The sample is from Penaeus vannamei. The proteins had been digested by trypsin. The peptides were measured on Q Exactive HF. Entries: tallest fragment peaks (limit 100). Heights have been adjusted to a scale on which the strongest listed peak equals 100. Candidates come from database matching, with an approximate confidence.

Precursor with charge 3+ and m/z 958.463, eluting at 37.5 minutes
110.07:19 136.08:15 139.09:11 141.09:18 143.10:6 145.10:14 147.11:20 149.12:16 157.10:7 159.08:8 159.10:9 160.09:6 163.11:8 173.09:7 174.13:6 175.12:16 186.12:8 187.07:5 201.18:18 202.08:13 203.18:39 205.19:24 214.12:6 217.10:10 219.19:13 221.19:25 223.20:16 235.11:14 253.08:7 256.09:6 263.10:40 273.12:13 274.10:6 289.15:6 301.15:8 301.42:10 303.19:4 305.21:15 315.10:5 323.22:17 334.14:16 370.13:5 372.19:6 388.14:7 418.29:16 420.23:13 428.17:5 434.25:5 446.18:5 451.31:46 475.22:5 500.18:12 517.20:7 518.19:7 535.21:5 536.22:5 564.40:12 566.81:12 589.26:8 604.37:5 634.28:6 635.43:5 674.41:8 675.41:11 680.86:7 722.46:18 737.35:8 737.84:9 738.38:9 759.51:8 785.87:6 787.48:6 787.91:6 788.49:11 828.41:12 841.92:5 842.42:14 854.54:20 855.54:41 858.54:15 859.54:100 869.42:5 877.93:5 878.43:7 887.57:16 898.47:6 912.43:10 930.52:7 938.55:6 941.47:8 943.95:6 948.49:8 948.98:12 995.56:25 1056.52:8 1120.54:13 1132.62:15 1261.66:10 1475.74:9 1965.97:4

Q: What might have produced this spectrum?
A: FDASNVGATDTGYVDVEHGSESALK(itraq8)
Assignment confidence: 99%

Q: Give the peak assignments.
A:
  110.07 H immonium
  136.08 Y immonium
  235.11 a2
  256.09 DAS-H2O internal
  263.10 b2
  273.12 ASN internal
  274.10 DAS internal
  301.15 SNV internal
  305.21 tag ion
  334.14 b3
  372.19 ASNV internal
  388.14 DASN internal
  451.31 y1
  517.20 b5-H2O
  518.19 b5-NH3
  535.21 b5
  564.40 y2
  566.81 y8^2
  634.28 b6
  635.43 y3
  680.86 y10^2
  722.46 y4
  738.38 y11^2
  787.91 y12^2
  938.55 y6
  948.49 y15^2
  995.56 y7
  1056.52 y17^2
  1120.54 y19^2
  1132.62 y8
  1261.66 y9
  1475.74 y11

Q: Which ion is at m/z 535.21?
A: It is b5 at m/z 535.21: the first 5 residues (FDASN), charge 1+.

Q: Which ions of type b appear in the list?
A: b2, b3, b5 and b6.

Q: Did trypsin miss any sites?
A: The peptide contains none.

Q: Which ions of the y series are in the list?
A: y1, y2, y3, y4, y6, y7, y8, y9, y10, y11, y12, y15, y17 and y19.